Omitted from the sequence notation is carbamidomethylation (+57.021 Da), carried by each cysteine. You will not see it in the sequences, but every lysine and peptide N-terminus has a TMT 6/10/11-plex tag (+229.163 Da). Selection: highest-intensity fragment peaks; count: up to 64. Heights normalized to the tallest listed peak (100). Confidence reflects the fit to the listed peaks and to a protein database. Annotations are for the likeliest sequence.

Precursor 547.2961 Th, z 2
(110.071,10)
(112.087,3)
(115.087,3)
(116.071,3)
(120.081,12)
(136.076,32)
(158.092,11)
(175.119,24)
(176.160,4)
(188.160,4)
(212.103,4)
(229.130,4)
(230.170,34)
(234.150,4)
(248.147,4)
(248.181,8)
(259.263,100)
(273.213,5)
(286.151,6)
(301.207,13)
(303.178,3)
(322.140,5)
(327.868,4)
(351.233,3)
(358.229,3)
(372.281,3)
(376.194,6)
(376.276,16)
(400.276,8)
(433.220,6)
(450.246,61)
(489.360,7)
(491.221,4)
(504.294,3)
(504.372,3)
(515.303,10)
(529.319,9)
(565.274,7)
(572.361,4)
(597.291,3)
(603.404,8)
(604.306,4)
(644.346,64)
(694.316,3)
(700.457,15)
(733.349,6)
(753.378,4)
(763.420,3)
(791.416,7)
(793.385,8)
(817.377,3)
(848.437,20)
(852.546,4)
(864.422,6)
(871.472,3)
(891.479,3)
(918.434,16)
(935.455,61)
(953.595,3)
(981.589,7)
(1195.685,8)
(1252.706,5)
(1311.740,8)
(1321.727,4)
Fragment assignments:
y1+ +R	175.119
y3+ +GA	303.178
y4+ +F	450.246
y5+ +D	565.274
y6+ +E	694.316
y7+ +V	793.385
b1+ +A	301.207
b2+ +V	400.276
b3+ +E	529.319
b4+ +D	644.346
b5+ +F	791.416
b6+ +G	848.437
y1-NH3+	158.092
y2-NH3+	229.130
y3-NH3+	286.151
y4-NH3+	433.220
a1+	273.213
a2+	372.281
a5+	763.420
R-NH3 immonium	112.087
F immonium	120.081
tag ion	230.170
Putative peptide: AVEDFGAR
Certainty: very high
Modifications: only the fixed ones
Error: +0.9 ppm
Intensity explained: 43%
Bonds covered: 7 of 7
Precursor neutral mass: 1092.578 Da

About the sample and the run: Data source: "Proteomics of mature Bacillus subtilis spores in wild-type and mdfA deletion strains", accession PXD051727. The sample under study is from Bacillus subtilis PY79. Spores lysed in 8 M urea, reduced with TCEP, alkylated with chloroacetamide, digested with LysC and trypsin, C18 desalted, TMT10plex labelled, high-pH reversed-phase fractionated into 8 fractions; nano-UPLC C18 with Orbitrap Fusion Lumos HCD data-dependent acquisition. Conditions of this sample: strain: PY79; material: mature spores; extract: high pH reversed-phase peptide fraction; fraction: 2. Digestion of the proteins employed trypsin.